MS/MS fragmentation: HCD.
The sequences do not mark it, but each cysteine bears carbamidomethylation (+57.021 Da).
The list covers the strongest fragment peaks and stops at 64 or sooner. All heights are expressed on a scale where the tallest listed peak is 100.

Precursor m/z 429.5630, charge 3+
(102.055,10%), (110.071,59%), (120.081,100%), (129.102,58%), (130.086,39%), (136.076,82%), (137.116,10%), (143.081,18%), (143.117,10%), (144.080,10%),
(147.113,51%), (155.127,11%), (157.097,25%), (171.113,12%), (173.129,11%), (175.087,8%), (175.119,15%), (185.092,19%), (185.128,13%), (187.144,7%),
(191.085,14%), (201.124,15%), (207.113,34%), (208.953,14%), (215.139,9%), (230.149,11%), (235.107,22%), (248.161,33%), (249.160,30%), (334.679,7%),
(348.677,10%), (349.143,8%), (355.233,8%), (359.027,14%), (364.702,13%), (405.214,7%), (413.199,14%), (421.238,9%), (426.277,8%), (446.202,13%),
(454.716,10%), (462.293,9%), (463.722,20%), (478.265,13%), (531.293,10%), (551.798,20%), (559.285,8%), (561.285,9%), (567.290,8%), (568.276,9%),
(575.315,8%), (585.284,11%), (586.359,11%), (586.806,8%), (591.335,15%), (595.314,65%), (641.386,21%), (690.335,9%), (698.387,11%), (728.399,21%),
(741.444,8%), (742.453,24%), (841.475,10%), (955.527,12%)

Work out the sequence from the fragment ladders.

The 3+ precursor ion, m/z 429.5630, has neutral mass 1285.667 Da.

The y ions, taken from the C-terminus, build up from water plus a proton (19.018):
y1 147.113: +128.095 = K
y2 248.161: +101.048 = T
y4 462.293: +214.132 = tentatively L/I + T, order unknown
y5 591.335: +129.042 = E
y6 728.399: +137.064 = H
y7 841.475: +113.076 = L/I
y8 955.527: +114.052 = N
Step from the final y ion to the whole peptide (MH+): 331.15 = a gap that this step does not resolve

b series, reading in from the N-terminus, initial value a proton (1.007):
b2 185.092: +184.085 = tentatively P + S, order unknown
b4 446.202: +261.110 = tentatively F + N, order unknown
b5 559.285: +113.083 = L/I

Across the two ladders, b 185.092 to the complement of y 955.527: 147.06 = F

Result: <gap 184.085>FNLHE<gap 214.132>TK, incomplete where a mass is shown. Mass does not tell L from I, so L stands for either.

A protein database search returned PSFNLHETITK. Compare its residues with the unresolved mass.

Gap 184.085 -> PS (184.085)
Gap 214.132 -> TI (214.132)
Peptide mass: 1285.667 Da (calculated).

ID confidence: very strong
Labelled peaks: 102.055 -> Imm-E, 110.071 -> Imm-H, 120.081 -> Imm-F, 129.102 -> y_1-H2O, 130.086 -> y_1-NH3, 147.113 -> y_1, 157.097 -> a_2, 185.092 -> b_2, 187.144 -> int TI-CO, 207.113 -> int SF-CO, 215.139 -> int TI, 230.149 -> y_2-H2O, 235.107 -> int SF, 248.161 -> y_2, 348.677 -> b_6(2+), 364.702 -> y_6(2+), 413.199 -> b_7(2+), 421.238 -> y_7(2+), 446.202 -> b_4, 454.716 -> b_8-H2O(2+), 462.293 -> y_4, 463.722 -> b_8(2+), 478.265 -> y_8(2+), 531.293 -> a_5, 551.798 -> y_9(2+), 559.285 -> b_5, 586.806 -> y_10-NH3(2+), 591.335 -> y_5, 595.314 -> y_10(2+), 728.399 -> y_6, 841.475 -> y_7, 955.527 -> y_8